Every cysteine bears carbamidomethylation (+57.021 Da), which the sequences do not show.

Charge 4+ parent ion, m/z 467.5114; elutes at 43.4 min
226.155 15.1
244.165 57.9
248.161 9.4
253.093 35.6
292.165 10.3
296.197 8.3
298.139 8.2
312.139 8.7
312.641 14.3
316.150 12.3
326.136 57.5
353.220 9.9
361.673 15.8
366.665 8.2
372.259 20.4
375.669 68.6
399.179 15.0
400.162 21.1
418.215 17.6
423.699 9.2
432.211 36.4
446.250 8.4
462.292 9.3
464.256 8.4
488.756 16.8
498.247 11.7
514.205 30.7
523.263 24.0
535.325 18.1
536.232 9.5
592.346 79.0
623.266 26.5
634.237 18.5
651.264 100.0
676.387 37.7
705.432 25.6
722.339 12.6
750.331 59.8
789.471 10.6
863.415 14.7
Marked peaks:
226.155 y2-H2O
244.165 y2
253.093 b2
292.165 internal YK
326.136 b5++
353.220 y6++
366.665 b6-H2O++
372.259 y3
375.669 b6++
399.179 internal HFN
400.162 b3
423.699 b7-NH3++
432.211 b7++
488.756 b8++
498.247 internal FNHV
514.205 b4
523.263 b9-H2O++
535.325 y4
592.346 y5
623.266 a5
634.237 b5-NH3
651.264 b5
705.432 y6
722.339 a6
750.331 b6
863.415 b7
Peptide: DHFNHVILSVLGYKPK, confident, 99%
Mods: none
Elemental formula: C88H135N23O22
Calculated monoisotopic mass: 1866.0152 Da
Error: +0.7 ppm
Cleavages seen: 12 of 15
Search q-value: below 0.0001
Observed mass: 1866.016 Da
Residues the ladder does not order: D1-H2, S9-V10, P15-K16

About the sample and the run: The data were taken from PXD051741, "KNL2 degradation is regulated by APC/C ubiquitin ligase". The sample was prepared from Arabidopsis thaliana. Sample conditions: extract: IgG bead affinity purification, in-gel tryptic digest. Peptides were produced with trypsin as the protease. The experiment used maXis as its mass spectrometer.